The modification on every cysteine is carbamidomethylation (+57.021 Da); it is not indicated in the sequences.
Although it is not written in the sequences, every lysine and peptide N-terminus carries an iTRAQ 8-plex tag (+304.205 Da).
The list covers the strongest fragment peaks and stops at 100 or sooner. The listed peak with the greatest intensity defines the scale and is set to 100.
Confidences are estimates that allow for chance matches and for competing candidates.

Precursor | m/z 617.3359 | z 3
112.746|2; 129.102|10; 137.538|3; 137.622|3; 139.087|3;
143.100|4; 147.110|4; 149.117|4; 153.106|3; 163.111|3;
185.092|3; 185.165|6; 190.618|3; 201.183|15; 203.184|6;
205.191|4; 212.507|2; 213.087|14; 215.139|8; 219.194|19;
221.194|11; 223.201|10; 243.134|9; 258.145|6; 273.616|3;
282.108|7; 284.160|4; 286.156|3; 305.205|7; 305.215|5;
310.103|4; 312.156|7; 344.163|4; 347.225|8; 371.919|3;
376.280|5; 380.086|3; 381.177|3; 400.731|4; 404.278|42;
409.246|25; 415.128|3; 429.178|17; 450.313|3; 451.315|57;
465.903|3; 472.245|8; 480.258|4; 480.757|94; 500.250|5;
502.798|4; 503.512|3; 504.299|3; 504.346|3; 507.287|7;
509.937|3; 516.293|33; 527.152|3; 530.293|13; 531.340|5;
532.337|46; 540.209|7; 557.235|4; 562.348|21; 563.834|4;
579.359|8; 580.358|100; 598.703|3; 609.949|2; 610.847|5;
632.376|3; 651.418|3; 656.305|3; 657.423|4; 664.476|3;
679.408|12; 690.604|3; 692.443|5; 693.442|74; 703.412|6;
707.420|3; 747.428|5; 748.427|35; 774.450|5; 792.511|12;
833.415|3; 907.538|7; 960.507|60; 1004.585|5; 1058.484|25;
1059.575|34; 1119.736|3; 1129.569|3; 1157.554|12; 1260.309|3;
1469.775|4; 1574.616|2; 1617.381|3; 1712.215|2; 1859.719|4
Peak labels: 451.315: y_1 +K; 580.358: y_2 +E; 693.442: y_3 +L; 347.225: y_3^2+; 792.511: y_4 +V; 907.538: y_5 +D; 1004.585: y_6 +P; 502.798: y_6^2+; 404.278: b_1 +V; 532.337: b_2 +Q; 679.408: b_3 +F; 1058.484: b_6 +S[Phospho]PD; 1157.554: b_7 +V; 562.348: y_2-H2O; 610.847: y_8-H3PO4^2+; 748.427: b_4-H3PO4; 960.507: b_6-H3PO4; 1059.575: b_7-H3PO4; 376.280: a_1; 504.346: a_2; 651.418: a_3; 1129.569: a_7; 185.092: PD-CO internal; 213.087: PD internal; 215.139: LE-CO internal; 243.134: LE internal; 312.156: PDV internal; 380.086: S[Phospho]PD internal; 527.152: FS[Phospho]PD internal; 305.215: intact tag
Proposed peptides:
  VQFS[Phospho]PDVLEK: very high, 99%
Modified residues: phosphorylation on S4
Elemental formula: C67[13C]14H133N18[15N]2O26P
Share of listed intensity explained: 57%
Backbone bonds with an ion: 9 of 9
Stretches of unproven order: none

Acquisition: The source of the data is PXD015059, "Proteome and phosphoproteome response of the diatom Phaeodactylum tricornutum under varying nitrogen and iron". The sample comes from Phaeodactylum tricornutum. Sample details: material: cells; fraction: fraction 2. Instrument for these spectra: LTQ Orbitrap Velos.